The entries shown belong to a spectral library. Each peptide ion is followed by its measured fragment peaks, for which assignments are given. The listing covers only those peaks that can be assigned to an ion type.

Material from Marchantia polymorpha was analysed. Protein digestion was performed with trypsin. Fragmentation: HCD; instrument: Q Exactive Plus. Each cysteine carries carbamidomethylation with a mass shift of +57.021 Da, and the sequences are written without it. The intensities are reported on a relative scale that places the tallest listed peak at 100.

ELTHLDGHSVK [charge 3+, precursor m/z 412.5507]
406.546/100% parent-H2O(3+)
110.071/98% H immonium
129.102/71% y1-H2O
147.113/67% y1
264.150/51% y5(2+)
446.735/51% y8(2+)
130.086/48% y1-NH3
239.113/41% internal TH
215.139/38% a2
333.212/32% y3
497.260/30% y9(2+)
463.228/29% b4-H2O
331.842/27% y9(3+)
642.321/26% y6
443.214/26% b8-H2O(2+)
691.337/26% b6-H2O
195.088/25% internal GH
755.402/24% y7
486.730/23% b9-H2O(2+)
748.360/21% b7-H2O
235.640/19% y4(2+)
298.159/17% y8(3+)
527.294/16% y5
167.093/14% internal GH-CO
102.055/14% a1
378.206/11% y7(2+)
225.123/11% b2-H2O
366.176/10% internal HLD
321.662/10% y6(2+)
251.149/9% internal HL
576.311/9% b5-H2O
437.729/9% y8-H2O(2+)
246.181/8% y2
225.098/8% internal HS
624.308/8% y6-H2O
467.223/7% internal THLD
Confidence: 99%

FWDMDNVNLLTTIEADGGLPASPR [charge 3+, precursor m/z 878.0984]
527.289/100% y5
1069.518/43% y11
754.414/39% y8
869.440/34% y9
940.477/33% y10
272.169/20% y2
120.080/18% F immonium
359.201/16% y3
1135.474/16% b9
334.152/16% b2
697.393/15% y7
449.179/12% b3
640.373/10% y6
215.137/9% internal LT
1182.605/8% y12
1022.388/8% b8
264.149/8% y5(2+)
175.118/8% y1
306.157/8% a2
187.142/8% internal LT-CO
908.346/7% b7
1118.451/7% b9-NH3
1384.697/6% y14
159.091/6% W immonium
1051.510/6% y11-H2O
243.131/6% internal IE
1283.645/5% y13
1231.538/5% b10-NH3
809.281/5% b6
445.223/4% internal TTIE
256.126/4% internal PAS
185.091/4% internal SP
344.179/4% internal TIE
187.070/4% internal AD
228.132/3% internal NL
104.053/3% M immonium
255.142/3% y2-NH3
Confidence: 99%

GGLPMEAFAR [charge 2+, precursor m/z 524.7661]
411.201/100% y7(2+)
821.395/74% y7
593.302/47% y5
724.342/40% y6
201.105/27% internal PM-CO
464.260/18% y4
229.100/15% internal PM
175.118/14% y1
120.081/9% F immonium
228.133/7% b3
358.141/7% internal PME
393.223/6% y3
200.140/4% a3
102.055/3% E immonium
143.117/3% internal GL-CO
804.366/3% y7-NH3
183.148/3% internal LP-CO
171.112/3% internal GL
246.154/3% y2
104.053/2% M immonium
429.178/2% internal PMEA
402.195/2% y7-H2O(2+)
115.050/2% b2
211.144/2% internal LP
362.675/2% y6(2+)
467.741/2% y8(2+)
201.087/2% internal EA
Confidence: 99%